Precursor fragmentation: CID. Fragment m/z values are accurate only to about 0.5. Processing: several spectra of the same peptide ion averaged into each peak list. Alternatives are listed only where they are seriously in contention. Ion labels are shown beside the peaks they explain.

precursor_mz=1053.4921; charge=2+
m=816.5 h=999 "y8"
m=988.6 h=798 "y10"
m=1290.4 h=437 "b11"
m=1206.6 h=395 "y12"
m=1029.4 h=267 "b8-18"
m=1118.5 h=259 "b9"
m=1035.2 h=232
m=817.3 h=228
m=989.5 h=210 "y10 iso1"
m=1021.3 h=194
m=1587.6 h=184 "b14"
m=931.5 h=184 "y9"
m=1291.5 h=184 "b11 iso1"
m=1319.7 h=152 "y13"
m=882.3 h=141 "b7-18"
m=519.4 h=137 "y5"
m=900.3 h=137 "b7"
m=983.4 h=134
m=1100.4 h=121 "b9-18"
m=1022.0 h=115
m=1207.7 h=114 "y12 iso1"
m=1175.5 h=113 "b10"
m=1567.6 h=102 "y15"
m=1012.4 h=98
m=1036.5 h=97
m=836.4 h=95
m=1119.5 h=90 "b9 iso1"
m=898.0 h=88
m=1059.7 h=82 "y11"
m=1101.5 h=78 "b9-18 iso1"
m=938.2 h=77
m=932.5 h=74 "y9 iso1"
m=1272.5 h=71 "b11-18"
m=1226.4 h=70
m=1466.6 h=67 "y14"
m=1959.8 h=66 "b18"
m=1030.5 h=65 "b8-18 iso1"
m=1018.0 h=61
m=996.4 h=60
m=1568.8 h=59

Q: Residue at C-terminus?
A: Lysine, symbol K.

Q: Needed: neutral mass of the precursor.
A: 2104.970 Da; that is (m/z − 1.00728) times 2.

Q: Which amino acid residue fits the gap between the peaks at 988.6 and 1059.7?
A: Observed 71.1, residue mass 71.0, matched to alanine (A).

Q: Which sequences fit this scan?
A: M(ox)FDETM(ox)LFAGDPSISTALK (99%)